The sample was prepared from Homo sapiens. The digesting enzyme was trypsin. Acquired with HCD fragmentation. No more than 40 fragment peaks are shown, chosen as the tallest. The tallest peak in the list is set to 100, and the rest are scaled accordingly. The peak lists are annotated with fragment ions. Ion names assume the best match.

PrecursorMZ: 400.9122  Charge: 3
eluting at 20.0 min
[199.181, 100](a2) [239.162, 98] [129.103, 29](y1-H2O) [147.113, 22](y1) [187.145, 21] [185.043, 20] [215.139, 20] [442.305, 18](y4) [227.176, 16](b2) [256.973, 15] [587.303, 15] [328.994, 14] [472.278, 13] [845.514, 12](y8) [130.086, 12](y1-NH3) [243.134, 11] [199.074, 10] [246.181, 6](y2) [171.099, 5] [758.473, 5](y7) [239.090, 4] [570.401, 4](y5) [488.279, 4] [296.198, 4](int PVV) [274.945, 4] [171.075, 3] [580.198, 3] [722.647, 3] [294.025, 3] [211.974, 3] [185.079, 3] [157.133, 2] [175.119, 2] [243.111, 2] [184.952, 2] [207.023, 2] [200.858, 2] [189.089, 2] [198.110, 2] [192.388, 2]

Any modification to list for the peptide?
No, there is none to report.

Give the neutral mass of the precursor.
(m/z − 1.00728) × 3 = 1199.715 Da.

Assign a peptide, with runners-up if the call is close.
LIESSTKPVVK - 99%

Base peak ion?
At m/z 199.181: a2, corresponding to the first 2 residues (LI), charge 1+, minus CO.

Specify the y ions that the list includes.
y1, y2, y4, y5, y7 and y8.

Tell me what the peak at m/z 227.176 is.
The ion b2 gives the peak at m/z 227.176; it corresponds to the first 2 residues (LI), charge 1+.

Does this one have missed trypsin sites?
Zero missed sites.